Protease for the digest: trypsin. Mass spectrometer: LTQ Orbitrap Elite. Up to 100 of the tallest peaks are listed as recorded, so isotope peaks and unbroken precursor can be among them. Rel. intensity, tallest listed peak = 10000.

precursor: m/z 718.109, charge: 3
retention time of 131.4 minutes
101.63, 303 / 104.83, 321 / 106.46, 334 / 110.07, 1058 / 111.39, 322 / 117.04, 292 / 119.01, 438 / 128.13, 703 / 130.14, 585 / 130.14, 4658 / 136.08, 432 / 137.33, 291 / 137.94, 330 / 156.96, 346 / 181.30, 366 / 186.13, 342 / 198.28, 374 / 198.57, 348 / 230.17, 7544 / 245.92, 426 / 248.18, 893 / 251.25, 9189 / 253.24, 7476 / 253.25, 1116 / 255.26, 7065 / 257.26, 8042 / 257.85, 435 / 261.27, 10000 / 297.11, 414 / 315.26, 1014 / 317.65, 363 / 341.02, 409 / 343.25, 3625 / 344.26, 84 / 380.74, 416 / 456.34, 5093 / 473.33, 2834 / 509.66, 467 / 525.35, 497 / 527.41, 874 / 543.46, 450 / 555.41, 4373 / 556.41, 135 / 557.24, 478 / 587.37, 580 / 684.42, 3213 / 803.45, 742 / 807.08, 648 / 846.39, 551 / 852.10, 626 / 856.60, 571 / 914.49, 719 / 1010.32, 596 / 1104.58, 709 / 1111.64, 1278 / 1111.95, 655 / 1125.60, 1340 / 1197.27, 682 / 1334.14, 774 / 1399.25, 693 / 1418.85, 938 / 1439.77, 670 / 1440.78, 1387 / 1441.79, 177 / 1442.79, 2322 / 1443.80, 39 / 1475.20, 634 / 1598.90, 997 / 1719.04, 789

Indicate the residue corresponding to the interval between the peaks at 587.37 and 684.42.
The peaks are 97.05 apart, matching proline (P) with residue mass 97.05.

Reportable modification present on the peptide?
Yes, the peptide bears a TMT 6/10/11-plex tag on the N-terminus, carbamidomethylation on C5, a TMT 6/10/11-plex tag on K9 and a TMT 6/10/11-plex tag on K13.

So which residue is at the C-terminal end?
Lysine (K)

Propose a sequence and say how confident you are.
{"(+229.16)-LLVPC(+57.02)ALDK(+229.16)PNPK(+229.16)": "99%"}

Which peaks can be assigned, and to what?
tag reporter 128.13
tag reporter 130.14
tag reporter 130.14
tag ion 230.17
a1 315.26
b1 343.25
b1 isotope 344.26
b2 456.34
y2 473.33
a3 527.41
b3 555.41
b3 isotope 556.41
internal PC(+57.02)ALD 557.24
y3 587.37
y4 684.42
b8 1111.64